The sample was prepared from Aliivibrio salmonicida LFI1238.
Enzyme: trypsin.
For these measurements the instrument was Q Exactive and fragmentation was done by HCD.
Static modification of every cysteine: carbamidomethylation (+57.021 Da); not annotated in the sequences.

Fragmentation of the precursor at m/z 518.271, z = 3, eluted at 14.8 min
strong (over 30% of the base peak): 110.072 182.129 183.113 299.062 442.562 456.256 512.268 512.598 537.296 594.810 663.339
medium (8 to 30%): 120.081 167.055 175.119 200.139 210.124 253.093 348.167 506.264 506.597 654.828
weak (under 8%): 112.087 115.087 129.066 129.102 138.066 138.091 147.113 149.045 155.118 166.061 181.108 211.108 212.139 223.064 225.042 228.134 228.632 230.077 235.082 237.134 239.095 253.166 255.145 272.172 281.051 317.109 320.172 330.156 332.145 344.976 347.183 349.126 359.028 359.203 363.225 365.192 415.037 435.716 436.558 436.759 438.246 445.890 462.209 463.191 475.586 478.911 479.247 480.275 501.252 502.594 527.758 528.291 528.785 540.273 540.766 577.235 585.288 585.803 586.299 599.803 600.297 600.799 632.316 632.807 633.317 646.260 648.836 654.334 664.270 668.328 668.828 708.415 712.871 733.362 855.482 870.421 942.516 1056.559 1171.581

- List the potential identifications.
  QVHDNSFLRPSPR
Match confidence: very high

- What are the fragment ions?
  y1+ = 175.119, y2+ = 272.172, y3+ = 359.203, y4+ = 456.256, y4++ = 228.632, y6++ = 363.225, y7++ = 436.759, y8++ = 480.275, y9++ = 537.296, y10++ = 594.810, y11++ = 663.339, y11+++ = 442.562, y12++ = 712.871, y12+++ = 475.586, b2+ = 228.134, b3+ = 365.192, y2-NH3+ = 255.145, y4-H2O+ = 438.246, y6-NH3+ = 708.415, y7-NH3+ = 855.482, y8-NH3+ = 942.516, y9-NH3+ = 1056.559, y9-H2O++ = 528.291, y9-NH3++ = 528.785, y10-NH3+ = 1171.581, y10-H2O++ = 585.803, y10-NH3++ = 586.299, y11-H2O++ = 654.334, y11-NH3++ = 654.828, b2-H2O+ = 210.124, b2-NH3+ = 211.108, b3-H2O+ = 347.183, b3-NH3+ = 348.167, b4-H2O+ = 462.209, b4-NH3+ = 463.191, b5-NH3+ = 577.235, b6-NH3+ = 664.270, b6-H2O++ = 332.145, b9-H2O++ = 540.273, b9-NH3++ = 540.766, b11-H2O++ = 632.316, b11-NH3++ = 632.807, a2+ = 200.139, precursor-H2O+++ = 512.268, precursor-NH3+++ = 512.598, internal DN = 230.077, internal VH = 237.134, internal HD = 253.093, internal DNS = 317.109, immonium H = 110.072, immonium R-NH3 = 112.087, immonium F = 120.081